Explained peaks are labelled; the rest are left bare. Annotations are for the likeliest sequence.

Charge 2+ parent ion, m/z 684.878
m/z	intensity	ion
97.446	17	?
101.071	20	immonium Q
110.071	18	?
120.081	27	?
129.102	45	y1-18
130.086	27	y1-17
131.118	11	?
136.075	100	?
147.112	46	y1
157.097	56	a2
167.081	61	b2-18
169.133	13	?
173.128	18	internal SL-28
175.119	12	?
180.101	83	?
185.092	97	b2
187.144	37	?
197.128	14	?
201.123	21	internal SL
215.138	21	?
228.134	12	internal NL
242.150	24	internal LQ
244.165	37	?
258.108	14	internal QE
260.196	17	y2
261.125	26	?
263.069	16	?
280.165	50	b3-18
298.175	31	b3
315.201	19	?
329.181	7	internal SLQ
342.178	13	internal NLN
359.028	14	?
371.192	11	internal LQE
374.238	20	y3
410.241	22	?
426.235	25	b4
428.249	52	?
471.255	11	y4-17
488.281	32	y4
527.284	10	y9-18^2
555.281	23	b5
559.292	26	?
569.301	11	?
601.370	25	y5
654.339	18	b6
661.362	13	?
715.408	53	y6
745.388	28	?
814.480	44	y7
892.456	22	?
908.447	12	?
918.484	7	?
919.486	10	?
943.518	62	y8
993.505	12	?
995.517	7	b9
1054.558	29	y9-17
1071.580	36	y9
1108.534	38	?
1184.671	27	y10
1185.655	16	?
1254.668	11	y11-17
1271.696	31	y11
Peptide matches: {"PSLQEVNLNNIK": 0.99}
PTMs: none; Molecular formula: C59H101N17O20; Cleavages seen: 11 of 11; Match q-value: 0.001; Measured neutral mass: 1367.741 Da; Residues whose order the peaks leave open: none

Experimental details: The sample was sourced from Mus musculus. Recorded for this sample: material: whole brain lysate immunoprecipitate; treatment: anti-Gαo IP, GTPγS; dose: 100 µM nucleotide; extract: gel plug in-gel tryptic digest. The sample was digested using trypsin. MS2 spectra: HCD, acquired on Q Exactive Plus.